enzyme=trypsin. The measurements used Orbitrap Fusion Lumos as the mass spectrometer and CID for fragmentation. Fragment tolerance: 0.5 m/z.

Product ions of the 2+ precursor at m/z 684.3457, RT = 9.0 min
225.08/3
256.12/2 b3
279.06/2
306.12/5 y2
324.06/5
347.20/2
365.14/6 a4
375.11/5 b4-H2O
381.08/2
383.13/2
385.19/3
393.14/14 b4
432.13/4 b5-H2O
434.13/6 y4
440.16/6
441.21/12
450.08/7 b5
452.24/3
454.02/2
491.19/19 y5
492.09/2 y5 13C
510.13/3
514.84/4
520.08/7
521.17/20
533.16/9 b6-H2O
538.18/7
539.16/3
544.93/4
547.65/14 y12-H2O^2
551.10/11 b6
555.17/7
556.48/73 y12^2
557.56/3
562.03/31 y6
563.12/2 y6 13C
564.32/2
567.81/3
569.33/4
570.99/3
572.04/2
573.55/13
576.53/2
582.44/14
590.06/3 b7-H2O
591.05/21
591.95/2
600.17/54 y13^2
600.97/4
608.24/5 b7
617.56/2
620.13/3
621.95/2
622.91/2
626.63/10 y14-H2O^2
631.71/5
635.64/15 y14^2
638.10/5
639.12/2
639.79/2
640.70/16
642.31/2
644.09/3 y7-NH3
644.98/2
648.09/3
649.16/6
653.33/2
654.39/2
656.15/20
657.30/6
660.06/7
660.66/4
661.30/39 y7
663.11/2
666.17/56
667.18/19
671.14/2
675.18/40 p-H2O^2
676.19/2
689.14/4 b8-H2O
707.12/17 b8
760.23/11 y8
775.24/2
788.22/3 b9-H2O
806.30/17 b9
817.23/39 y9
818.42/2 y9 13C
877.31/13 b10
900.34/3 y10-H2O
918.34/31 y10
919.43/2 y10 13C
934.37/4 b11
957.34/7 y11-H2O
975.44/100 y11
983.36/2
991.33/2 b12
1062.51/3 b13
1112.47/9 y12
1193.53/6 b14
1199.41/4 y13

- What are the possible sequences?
  * PASHGTGVVAGGAMR (confidence 0.99)

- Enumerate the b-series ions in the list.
  b3, b4, b5, b6, b7, b8, b9, b10, b11, b12, b13 and b14.